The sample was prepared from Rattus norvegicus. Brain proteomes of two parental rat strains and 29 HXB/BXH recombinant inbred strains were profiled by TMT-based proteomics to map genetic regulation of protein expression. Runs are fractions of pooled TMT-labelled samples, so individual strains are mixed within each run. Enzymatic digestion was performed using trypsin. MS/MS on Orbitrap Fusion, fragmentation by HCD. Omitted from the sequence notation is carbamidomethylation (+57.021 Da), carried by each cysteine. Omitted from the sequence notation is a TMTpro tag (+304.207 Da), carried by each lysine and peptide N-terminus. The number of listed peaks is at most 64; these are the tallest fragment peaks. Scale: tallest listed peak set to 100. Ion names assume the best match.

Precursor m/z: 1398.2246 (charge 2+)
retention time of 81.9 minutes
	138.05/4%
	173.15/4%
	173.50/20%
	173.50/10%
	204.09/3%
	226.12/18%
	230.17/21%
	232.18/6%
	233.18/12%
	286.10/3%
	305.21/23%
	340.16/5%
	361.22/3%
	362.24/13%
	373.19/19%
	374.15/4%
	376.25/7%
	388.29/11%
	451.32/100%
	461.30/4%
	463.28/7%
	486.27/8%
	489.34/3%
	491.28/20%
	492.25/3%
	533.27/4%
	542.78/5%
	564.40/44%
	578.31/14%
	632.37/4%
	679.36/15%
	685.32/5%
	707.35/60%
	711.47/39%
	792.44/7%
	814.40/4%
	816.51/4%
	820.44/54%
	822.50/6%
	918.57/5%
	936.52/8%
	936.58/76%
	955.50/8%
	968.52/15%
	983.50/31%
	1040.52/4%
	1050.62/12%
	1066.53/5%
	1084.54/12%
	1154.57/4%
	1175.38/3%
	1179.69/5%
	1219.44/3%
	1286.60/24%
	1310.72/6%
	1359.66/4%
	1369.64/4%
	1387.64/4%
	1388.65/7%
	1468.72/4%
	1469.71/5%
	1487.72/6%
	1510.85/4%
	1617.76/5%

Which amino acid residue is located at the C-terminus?
K = lysine.

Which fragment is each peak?
m/z 451.32: y1 +K
m/z 564.40: y2 +I
m/z 711.47: y3 +F
m/z 936.58: y5 +PQ
m/z 1050.62: y6 +N
m/z 362.24: b1 +G
m/z 491.28: b2 +E
m/z 578.31: b3 +S
m/z 707.35: b4 +E
m/z 820.44: b5 +L
m/z 983.50: b6 +Y
m/z 1084.54: b7 +T
m/z 1286.60: b9 +SD
m/z 1387.64: b10 +T
m/z 1617.76: b12 +VM
m/z 822.50: y4-NH3
m/z 1066.53: b7-H2O
m/z 1369.64: b10-H2O
m/z 1468.72: b11-H2O
m/z 463.28: a2
m/z 679.36: a4
m/z 792.44: a5
m/z 955.50: a6
m/z 1359.66: a10
m/z 226.12: int(PQ)
m/z 340.16: int(QNP)
m/z 373.19: int(PQF)
m/z 374.15: int(MQN)
m/z 486.27: int(PQFI)
m/z 305.21: tag ion
m/z 1469.71: b11-H2O isotope

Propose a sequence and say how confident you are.
GESELYTSDTVMQNPQFIK
How sure: 99%